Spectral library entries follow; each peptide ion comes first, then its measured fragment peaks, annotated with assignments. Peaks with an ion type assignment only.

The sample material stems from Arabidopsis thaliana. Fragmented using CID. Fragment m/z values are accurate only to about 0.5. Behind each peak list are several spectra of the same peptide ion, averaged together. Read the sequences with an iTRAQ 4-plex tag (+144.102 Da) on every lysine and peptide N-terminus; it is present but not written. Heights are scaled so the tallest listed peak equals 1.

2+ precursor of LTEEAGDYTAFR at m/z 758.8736
470.31; 0.03 = b3-H2O,
488.31; 0.14 = b3,
494.32; 0.05 = y4,
599.39; 0.03 = b4-H2O,
617.36; 0.29 = b4,
618.35; 0.07 = b4+i,
657.39; 0.59 = y5,
688.41; 0.25 = b5,
689.43; 0.06 = b5+i,
745.48; 0.07 = b6,
750.13; 1.00 = parent-H2O^2,
772.39; 0.05 = y6,
829.44; 0.34 = y7,
830.47; 0.11 = y7+i,
842.55; 0.06 = b7-H2O,
860.46; 0.36 = b7,
861.48; 0.23 = b7+i,
900.46; 0.41 = y8,
901.45; 0.18 = y8+i,
1011.56; 0.04 = y9-H2O,
1023.54; 0.04 = b8,
1029.46; 0.29 = y9,
1030.46; 0.14 = y9+i,
1158.51; 0.13 = y10,
1159.50; 0.08 = y10+i,
1195.62; 0.03 = b10,
1259.59; 0.42 = y11,
1260.52; 0.21 = y11+i
Estimated confidence: almost certain

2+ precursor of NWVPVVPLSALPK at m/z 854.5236
291.37; 0.02 = y1,
388.31; 0.14 = y2,
445.26; 0.20 = b2,
446.30; 0.03 = b2+i,
516.33; 0.11 = a3,
527.37; 0.03 = b3-NH3,
544.30; 0.57 = b3,
545.25; 0.08 = b3+i,
659.52; 0.02 = y5,
740.59; 0.05 = b5,
741.53; 0.02 = b5+i,
839.42; 0.28 = b6,
840.56; 0.12 = b6+i,
845.20; 0.11 = parent-H2O^2,
869.61; 0.22 = y7,
870.71; 0.08 = y7+i,
968.64; 0.04 = y8,
1164.76; 1.00 = y10,
1165.77; 0.48 = y10+i,
1189.63; 0.02 = b10-H2O,
1207.76; 0.02 = b10,
1263.83; 0.04 = y11,
1264.89; 0.02 = y11+i,
1320.79; 0.09 = b11,
1321.78; 0.05 = b11+i,
1449.90; 0.04 = y12
Estimated confidence: almost certain

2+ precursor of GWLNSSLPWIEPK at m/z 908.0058
291.26; 0.07 = y1,
388.32; 0.87 = y2,
389.27; 0.15 = y2+i,
499.29; 0.29 = y3-H2O,
501.27; 0.13 = b3,
615.40; 0.18 = b4,
630.40; 0.09 = y4,
702.41; 0.13 = b5,
761.56; 0.04 = a6,
771.39; 0.19 = b6-H2O,
772.45; 0.10 = b6-H2O+i,
789.45; 0.22 = b6,
790.47; 0.04 = b6+i,
874.61; 0.08 = a7,
884.51; 1.00 = b7-H2O,
885.57; 0.42 = b7-H2O+i,
913.50; 0.06 = y6,
1008.59; 0.01 = y7-H2O,
1026.68; 0.12 = y7,
1027.67; 0.06 = y7+i,
1113.63; 0.11 = y8,
1114.71; 0.04 = y8+i,
1157.64; 0.02 = a9,
1185.63; 0.11 = b9,
1186.75; 0.07 = b9+i,
1200.69; 0.11 = y9,
1201.65; 0.07 = y9+i,
1298.71; 0.25 = b10,
1299.75; 0.11 = b10+i,
1314.79; 0.12 = y10,
1315.72; 0.08 = y10+i,
1427.72; 0.62 = y11 or b11
Estimated confidence: almost certain

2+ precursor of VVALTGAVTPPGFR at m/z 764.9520
343.29; 0.05 = b2,
414.32; 0.26 = b3,
499.32; 0.04 = a4,
527.35; 0.29 = b4,
573.31; 1.00 = y5,
574.31; 0.17 = y5+i,
610.44; 0.17 = b5-H2O,
628.42; 0.19 = b5,
667.43; 0.12 = b6-H2O,
674.38; 0.52 = y6,
675.39; 0.11 = y6+i,
685.49; 0.22 = b6,
686.45; 0.05 = b6+i,
756.29; 0.47 = parent-H2O^2,
773.46; 0.22 = y7,
774.47; 0.06 = y7+i,
844.51; 0.17 = y8,
845.50; 0.05 = y8+i,
855.55; 0.46 = b8,
856.55; 0.10 = b8+i,
901.48; 0.55 = y9,
902.48; 0.15 = y9+i,
938.58; 0.15 = b9-H2O,
956.57; 0.76 = b9,
957.58; 0.23 = b9+i,
1002.49; 0.60 = y10,
1003.50; 0.18 = y10+i,
1115.59; 0.20 = y11,
1116.61; 0.07 = y11+i,
1186.65; 0.15 = y12,
1187.62; 0.07 = y12+i,
1285.79; 0.11 = y13,
1286.73; 0.06 = y13+i
Estimated confidence: almost certain